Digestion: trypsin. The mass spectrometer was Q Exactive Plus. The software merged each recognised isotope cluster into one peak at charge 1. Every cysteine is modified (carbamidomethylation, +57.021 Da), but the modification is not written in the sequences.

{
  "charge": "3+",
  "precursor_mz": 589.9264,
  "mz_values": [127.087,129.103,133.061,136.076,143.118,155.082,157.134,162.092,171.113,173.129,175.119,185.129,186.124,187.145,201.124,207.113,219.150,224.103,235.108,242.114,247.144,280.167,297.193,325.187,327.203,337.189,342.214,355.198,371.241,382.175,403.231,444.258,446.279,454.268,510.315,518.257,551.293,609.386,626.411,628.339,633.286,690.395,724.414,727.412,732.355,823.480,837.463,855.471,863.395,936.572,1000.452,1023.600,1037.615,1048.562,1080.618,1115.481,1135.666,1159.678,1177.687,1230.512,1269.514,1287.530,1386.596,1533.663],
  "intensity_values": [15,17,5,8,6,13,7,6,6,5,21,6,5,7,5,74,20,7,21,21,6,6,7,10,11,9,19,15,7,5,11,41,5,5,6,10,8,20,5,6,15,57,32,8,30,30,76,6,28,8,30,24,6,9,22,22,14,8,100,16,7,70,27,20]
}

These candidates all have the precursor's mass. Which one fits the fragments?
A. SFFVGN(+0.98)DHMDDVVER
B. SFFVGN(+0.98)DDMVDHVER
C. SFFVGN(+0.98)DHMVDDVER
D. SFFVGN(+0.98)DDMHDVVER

The answer is SFFVGN(+0.98)DHMVDDVER, option C. Tally of matched b and y ions: 12 for A, 10 for B, 14 for C and 10 for D.

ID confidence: 0.95
Annotated peaks:
m/z 207.113: a(2)
m/z 1287.530: y(11)
m/z 1000.452: y(8)
m/z 732.355: y(6)
m/z 863.395: y(7)
m/z 1386.596: y(12)
m/z 1115.481: y(9)
m/z 235.108: b(2)
m/z 175.119: y(1)
m/z 1533.663: y(13)
m/z 1230.512: y(10)
m/z 633.286: y(5)
m/z 403.231: y(3)
m/z 518.257: y(4)
m/z 1269.514: y(11)-H2O
m/z 382.175: b(3)